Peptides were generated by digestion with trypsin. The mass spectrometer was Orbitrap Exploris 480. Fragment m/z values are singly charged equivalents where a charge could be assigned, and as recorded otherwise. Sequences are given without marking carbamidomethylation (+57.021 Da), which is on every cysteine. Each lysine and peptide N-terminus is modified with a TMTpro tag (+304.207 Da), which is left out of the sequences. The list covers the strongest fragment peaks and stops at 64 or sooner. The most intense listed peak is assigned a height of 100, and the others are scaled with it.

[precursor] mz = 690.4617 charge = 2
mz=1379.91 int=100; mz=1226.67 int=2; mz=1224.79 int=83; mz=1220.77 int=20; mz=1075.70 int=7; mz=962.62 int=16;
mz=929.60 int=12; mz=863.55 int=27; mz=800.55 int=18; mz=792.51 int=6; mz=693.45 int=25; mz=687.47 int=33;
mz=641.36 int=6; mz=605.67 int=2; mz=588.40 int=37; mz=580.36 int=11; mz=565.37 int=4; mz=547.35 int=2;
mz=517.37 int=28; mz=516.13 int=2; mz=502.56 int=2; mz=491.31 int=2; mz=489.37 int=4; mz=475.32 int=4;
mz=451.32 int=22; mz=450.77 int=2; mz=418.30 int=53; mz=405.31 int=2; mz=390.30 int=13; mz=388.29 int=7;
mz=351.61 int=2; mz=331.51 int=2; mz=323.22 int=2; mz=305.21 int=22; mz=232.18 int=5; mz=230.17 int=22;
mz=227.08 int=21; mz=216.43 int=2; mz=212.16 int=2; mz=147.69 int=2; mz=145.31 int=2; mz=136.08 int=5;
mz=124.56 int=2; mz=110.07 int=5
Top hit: LVAVLEK
Probability correct: 99%
Modifications: only the fixed ones | Molecular formula: C52[13C]14H116N10[15N]4O16 | Calculated monoisotopic mass: 1378.9045 Da | Matched intensity: 66% | Cleavages seen: 6 of 6 | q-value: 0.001 | Order not fixed by the main ion series: none
Peak annotations: 305.21 -> cleaved tag; 390.30 -> a1; 418.30 -> b1; 451.32 -> y1; 489.37 -> a2; 517.37 -> b2; 580.36 -> y2; 588.40 -> b3; 687.47 -> b4; 693.45 -> y3; 792.51 -> y4; 800.55 -> b5; 863.55 -> y5; 929.60 -> b6; 962.62 -> y6; 1379.91 -> prec